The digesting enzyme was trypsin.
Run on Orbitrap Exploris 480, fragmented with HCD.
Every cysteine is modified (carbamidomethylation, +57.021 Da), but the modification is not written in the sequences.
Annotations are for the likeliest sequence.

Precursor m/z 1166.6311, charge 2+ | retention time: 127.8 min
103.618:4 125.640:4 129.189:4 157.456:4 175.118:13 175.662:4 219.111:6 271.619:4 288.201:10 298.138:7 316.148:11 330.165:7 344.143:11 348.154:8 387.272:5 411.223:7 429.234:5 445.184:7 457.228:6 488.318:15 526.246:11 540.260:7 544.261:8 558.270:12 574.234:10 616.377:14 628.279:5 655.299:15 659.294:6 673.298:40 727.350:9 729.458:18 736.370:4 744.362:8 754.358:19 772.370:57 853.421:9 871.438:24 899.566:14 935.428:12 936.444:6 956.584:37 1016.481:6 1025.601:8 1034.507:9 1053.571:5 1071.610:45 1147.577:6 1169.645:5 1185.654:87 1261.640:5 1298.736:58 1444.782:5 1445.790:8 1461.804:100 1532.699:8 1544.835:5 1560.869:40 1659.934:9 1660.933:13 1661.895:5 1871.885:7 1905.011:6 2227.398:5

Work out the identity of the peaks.
mz,ion
1461.80,y13
1185.65,y11
1298.74,y12
772.37,b7
1071.61,y10
673.30,b6
1560.87,y14
956.58,y9
871.44,b8
754.36,b7-H2O
729.46,y6
655.30,b6-H2O
488.32,y4
616.38,y5
899.57,y8
1660.93,y15 M+1
175.12,y1
344.14,int DEV
526.25,b5-H2O
316.15,b3
288.20,y2
853.42,b8-H2O
1034.51,b9
1659.93,y15
1445.79,y13-NH3 M+1
544.26,b5
411.22,b4-H2O
330.17,int DTL
298.14,b3-H2O
1016.48,b9-H2O
457.23,int LDEV
1147.58,b10
1444.78,y13-NH3
1261.64,b11
387.27,y3
429.23,b4

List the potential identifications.
VDTLDEVVYLNN[Deamidated]GGILQTVLR (99%)

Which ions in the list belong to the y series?
y1, y2, y3, y4, y5, y6, y8, y9, y10, y11, y12, y13, y14 and y15.

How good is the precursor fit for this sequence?
Compared with the calculated m/z (1166.6234), the error amounts to +6.6 ppm.

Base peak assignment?
m/z: 1461.804 | Ion: y13 | Description: the last 13 residues (YLNNGGILQTVLR), charge 1+

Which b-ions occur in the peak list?
b3, b4, b5, b6, b7, b8, b9, b10 and b11.